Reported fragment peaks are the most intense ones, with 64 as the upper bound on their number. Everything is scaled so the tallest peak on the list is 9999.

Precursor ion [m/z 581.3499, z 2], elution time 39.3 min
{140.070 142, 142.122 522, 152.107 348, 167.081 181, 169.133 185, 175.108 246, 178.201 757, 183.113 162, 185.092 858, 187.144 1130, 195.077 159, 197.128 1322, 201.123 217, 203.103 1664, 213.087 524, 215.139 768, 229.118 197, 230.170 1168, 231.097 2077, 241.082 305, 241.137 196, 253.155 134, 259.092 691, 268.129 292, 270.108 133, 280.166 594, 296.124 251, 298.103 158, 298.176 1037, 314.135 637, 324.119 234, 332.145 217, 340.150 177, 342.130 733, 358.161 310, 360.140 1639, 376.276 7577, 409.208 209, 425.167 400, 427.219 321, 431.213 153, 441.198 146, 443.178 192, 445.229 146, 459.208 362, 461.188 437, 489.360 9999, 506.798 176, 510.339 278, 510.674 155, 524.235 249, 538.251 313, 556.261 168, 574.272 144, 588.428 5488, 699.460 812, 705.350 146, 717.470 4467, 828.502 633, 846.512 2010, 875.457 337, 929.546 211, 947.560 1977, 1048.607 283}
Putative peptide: LTTEEVIK[TMT6plex] (firm, 99%)
Mods: a TMT 6/10/11-plex tag on K8 | Elemental formula: C49[13C]4H93N10[15N]O17 | Calculated monoisotopic mass: 1160.6855 Da | Matched intensity: 88% | Bonds covered: 7 of 7 | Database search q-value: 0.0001 | Neutral mass: 1160.685 Da | Stretches of unproven order: none
Ion assignments:
y2	489.360
y1	376.276
y3	588.428
y4	717.470
int. TE	231.097
y5	846.512
y6	947.560
int. TT	203.103
int. TEE	360.140
b2-H2O	197.128
intact tag	230.170
a2	187.144
b3-H2O	298.176
int. TT-H2O	185.092
y4-H2O	699.460
b2	215.139
int. TEE-H2O	342.130
int. EE	259.092
int. TTE-H2O	314.135
y5-H2O	828.502
int. TE-H2O	213.087
int. TTEE	461.188
int. TEEV	459.208
b4-H2O	427.219
int. EEV	358.161
int. EE-H2O	241.082
y7	1048.607
int. TT-CO	175.108
int. EV-CO	201.123
int. TTE	332.145
y6-H2O	929.546
int. EV	229.118
int. EEV-H2O	340.150
b5-H2O	556.261
b4	445.229
b5	574.272

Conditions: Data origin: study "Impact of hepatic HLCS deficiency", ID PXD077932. Organism(s): Mus musculus. Sample conditions: run type: fraction series; material: liver; genotype: Hlcs floxed; time: 24 h fasted; tmt mix: eGFP-injected control and iCre-injected Hlcs liver knockout; fraction: 10. Enzyme used for proteolysis: trypsin. Note that the data were acquired on Orbitrap Fusion Lumos with HCD fragmentation.